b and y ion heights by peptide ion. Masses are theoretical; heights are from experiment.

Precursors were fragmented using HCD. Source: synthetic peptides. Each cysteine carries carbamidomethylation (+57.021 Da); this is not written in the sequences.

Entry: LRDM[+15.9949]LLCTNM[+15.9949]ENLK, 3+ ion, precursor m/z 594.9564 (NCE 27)
645.339 | 100 "b5"
758.423 | 50 "b6"
1025.439 | 46 "y8"
865.408 | 41 "y7"
764.361 | 25 "y6"
532.255 | 21 "b4"
323.173 | 20 "b5 2+"
379.715 | 17 "b6 2+"
513.223 | 16 "y8 2+"
650.318 | 15 "y5"
503.282 | 9 "y4"
918.454 | 9 "b7"
147.113 | 8 "y1"
433.208 | 8 "y7 2+"
266.631 | 7 "b4 2+"
374.240 | 5 "y3"
459.730 | 5 "b7 2+"
260.197 | 3 "y2"
382.684 | 3 "y6 2+"
569.765 | 3 "y9 2+"
640.793 | 3 "b10 2+"
1138.523 | 3 "y9"
818.878 | 2 "b13 2+"
835.389 | 2 "y13 2+"
1019.501 | 2 "b8"
385.219 | 1 "b3"
567.276 | 1 "b9 2+"
762.336 | 1 "b12 2+"

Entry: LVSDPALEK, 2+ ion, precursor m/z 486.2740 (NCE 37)
557.329 | 100 "y5"
759.388 | 32 "y7"
389.239 | 22 "y3"
147.113 | 21 "y1"
213.160 | 19 "b2"
276.155 | 16 "y2"
460.277 | 7 "y4"
858.457 | 7 "y8"
300.192 | 2 "b3"
583.309 | 2 "b6"
672.356 | 2 "y6"

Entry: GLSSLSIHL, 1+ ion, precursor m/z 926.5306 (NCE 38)
269.161 | 100 "y2"
171.113 | 16 "b2"
258.145 | 11 "b3"
345.177 | 6 "b4"
469.277 | 6 "y4"
382.245 | 5 "y3"
545.293 | 4 "b6"
458.261 | 2 "b5"
795.436 | 1 "b8"

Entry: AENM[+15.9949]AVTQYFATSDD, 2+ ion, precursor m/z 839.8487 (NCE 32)
249.072 | 100 "y2"
533.202 | 65 "b5"
632.271 | 61 "b6"
336.104 | 60 "y3"
1024.440 | 47 "b9"
462.165 | 42 "b4"
437.151 | 41 "y4"
861.377 | 36 "b8"
315.130 | 34 "b3"
655.257 | 33 "y6"
134.045 | 28 "y1"
508.189 | 20 "y5"
201.087 | 18 "b2"

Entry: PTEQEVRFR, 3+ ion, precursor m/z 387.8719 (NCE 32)
532.778 | 100 "y8 2+"
482.254 | 25 "y7 2+"
175.119 | 21 "y1"
417.733 | 20 "y6 2+"
289.182 | 15 "y4 2+"
322.187 | 9 "y2"
834.458 | 4 "y6"
199.108 | 3 "b2"
353.703 | 2 "y5 2+"
577.357 | 2 "y4"
706.399 | 2 "y5"

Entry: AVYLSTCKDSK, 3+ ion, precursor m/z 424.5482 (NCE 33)
825.377 | 100 "y7"
234.145 | 42 "y2"
171.113 | 24 "b2"
637.297 | 24 "y5"
738.345 | 24 "y6"
938.461 | 19 "y8"
413.192 | 17 "y7 2+"
477.267 | 14 "y4"
147.113 | 12 "y1"
349.172 | 12 "y3"
469.734 | 8 "y8 2+"
551.266 | 7 "y9 2+"
369.676 | 3 "y6 2+"
334.176 | 2 "b3"

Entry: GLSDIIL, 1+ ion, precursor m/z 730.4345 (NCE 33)
373.172 | 100 "b4"
486.256 | 62 "b5"
171.113 | 29 "b2"
258.145 | 11 "b3"
245.186 | 9 "y2"
599.340 | 7 "b6"

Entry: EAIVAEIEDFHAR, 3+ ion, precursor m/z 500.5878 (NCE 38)
774.353 | 100 "y6"
201.087 | 79 "b2"
530.283 | 66 "y4"
645.310 | 66 "y5"
887.437 | 58 "y7"
383.215 | 26 "y3"
175.119 | 25 "y1"
1016.480 | 24 "y8"
1087.517 | 24 "y9"
246.156 | 23 "y2"
444.222 | 15 "y7 2+"
314.171 | 12 "b3"
387.680 | 7 "y6 2+"
544.262 | 7 "y9 2+"
265.645 | 6 "y4 2+"
192.111 | 5 "y3 2+"
508.743 | 3 "y8 2+"
323.159 | 2 "y5 2+"
413.239 | 2 "b4"
1186.585 | 2 "y10"
484.277 | 1 "b5"
593.796 | 1 "y10 2+"

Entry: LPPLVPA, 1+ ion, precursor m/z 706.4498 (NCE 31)
520.349 | 100 "b5"
421.281 | 46 "b4"
211.144 | 39 "b2"
308.197 | 36 "b3"
593.366 | 19 "y6"
187.108 | 11 "y2"
496.313 | 7 "y5"
286.176 | 3 "y3"
617.402 | 1 "b6"

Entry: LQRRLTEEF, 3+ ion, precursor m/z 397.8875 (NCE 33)
449.267 | 100 "b7 2+"
166.086 | 75 "y1"
513.788 | 50 "b8 2+"
384.746 | 28 "b6 2+"
277.680 | 13 "b4 2+"
242.150 | 4 "b2"
398.251 | 4 "b3"
554.352 | 3 "b4"
334.222 | 2 "b5 2+"
897.526 | 2 "b7"

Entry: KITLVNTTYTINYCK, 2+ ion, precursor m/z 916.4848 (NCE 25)
1277.583 | 100 "y10"
555.386 | 50 "b5"
1376.651 | 50 "y11"
1590.783 | 50 "y13"
307.143 | 25 "y2"
584.250 | 25 "y4"

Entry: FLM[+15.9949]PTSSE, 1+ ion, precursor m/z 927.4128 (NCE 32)
520.225 | 100 "y5"
408.195 | 29 "b3"
261.160 | 23 "b2"
322.124 | 11 "y3"
667.260 | 8 "y6"
148.060 | 6 "y1"
235.092 | 6 "y2"
423.172 | 6 "y4"

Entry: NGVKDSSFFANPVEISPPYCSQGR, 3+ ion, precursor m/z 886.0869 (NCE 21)
964.431 | 100 "y8"
482.719 | 49 "y8 2+"
1051.463 | 38 "y9"
846.915 | 36 "b16 2+"
746.857 | 33 "b14 2+"
1167.543 | 26 "b11"
803.399 | 23 "b15 2+"
745.359 | 15 "y13 2+"
682.336 | 13 "b13 2+"
1053.500 | 13 "b10"
1293.589 | 13 "y11"
584.275 | 10 "b11 2+"
867.378 | 10 "y7"
1164.547 | 10 "y10"
526.235 | 8 "y9 2+"
632.801 | 8 "b12 2+"
837.899 | 8 "y15 2+"
1692.823 | 8 "b16"
527.254 | 5 "b10 2+"
835.394 | 5 "b8"
982.463 | 5 "b9"
271.140 | 3 "b3"
1363.664 | 3 "b13"